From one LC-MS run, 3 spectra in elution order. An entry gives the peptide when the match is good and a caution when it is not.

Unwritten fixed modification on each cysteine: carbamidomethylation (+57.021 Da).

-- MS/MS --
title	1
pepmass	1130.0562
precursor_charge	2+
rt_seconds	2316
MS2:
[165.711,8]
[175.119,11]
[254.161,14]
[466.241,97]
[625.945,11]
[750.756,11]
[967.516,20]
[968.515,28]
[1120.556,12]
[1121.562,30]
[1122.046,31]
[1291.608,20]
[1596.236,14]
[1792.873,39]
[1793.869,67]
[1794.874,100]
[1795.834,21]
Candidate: no reliable match
Observed mass: 2258.098 Da

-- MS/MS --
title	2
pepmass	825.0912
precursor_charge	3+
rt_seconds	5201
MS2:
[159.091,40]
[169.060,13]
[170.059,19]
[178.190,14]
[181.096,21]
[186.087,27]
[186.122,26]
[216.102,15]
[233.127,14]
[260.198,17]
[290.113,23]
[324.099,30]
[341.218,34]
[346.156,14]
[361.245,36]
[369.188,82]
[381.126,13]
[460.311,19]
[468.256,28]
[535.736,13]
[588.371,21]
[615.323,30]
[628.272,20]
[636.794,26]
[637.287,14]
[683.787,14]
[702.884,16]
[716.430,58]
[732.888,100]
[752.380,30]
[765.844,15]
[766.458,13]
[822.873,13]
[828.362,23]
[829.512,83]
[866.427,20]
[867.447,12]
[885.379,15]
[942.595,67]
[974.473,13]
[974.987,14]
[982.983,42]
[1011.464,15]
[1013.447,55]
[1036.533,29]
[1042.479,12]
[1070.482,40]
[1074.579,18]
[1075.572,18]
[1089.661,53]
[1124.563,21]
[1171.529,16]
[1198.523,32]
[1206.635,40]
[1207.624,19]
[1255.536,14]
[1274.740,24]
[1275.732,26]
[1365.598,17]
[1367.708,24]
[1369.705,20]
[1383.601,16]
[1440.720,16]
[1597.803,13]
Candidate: none found
Observed mass: 2472.252 Da
Several fragments fit a peptide of similar m/z: WEDRGPSGQGQGQFLIQQVTLK, charge 3, m/z 824.76; its peaks: y2 260.20; y3 361.25; y4 460.31; y5 588.37; y6 716.43; b7 828.36; y7 829.51; b8 885.38; y8 942.60; b9 1013.45; y9 1089.66; b11 1198.52; y11 1274.74; b13 1383.60

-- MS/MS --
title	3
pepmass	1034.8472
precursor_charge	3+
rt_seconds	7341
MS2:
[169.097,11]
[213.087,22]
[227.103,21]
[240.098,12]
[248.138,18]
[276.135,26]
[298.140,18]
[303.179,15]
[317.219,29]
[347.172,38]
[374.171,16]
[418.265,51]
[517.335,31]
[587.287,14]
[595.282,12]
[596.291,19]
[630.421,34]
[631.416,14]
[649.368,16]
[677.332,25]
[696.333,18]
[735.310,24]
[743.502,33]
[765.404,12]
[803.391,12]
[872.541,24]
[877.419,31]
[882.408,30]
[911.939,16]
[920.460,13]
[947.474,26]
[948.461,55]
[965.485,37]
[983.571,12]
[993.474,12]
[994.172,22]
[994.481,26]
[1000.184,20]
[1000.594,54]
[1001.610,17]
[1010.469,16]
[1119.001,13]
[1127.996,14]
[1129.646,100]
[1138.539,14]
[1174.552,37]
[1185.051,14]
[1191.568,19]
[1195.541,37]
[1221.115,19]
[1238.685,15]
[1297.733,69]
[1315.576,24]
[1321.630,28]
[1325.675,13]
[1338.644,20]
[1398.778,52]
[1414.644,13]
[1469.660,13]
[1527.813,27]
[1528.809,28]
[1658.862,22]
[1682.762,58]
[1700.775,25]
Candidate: unidentified
Observed mass: 3101.520 Da

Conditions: Organism(s): Homo sapiens. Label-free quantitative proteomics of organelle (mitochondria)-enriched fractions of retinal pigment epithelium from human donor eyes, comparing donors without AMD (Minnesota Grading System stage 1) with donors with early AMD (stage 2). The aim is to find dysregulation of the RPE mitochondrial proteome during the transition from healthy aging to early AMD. Recorded for this sample: material: retinal pigment epithelium, organelle-enriched fraction; clinical group: no AMD (Minnesota Grading System stage 1). The digestion used trypsin. Spectra from Orbitrap Fusion Lumos.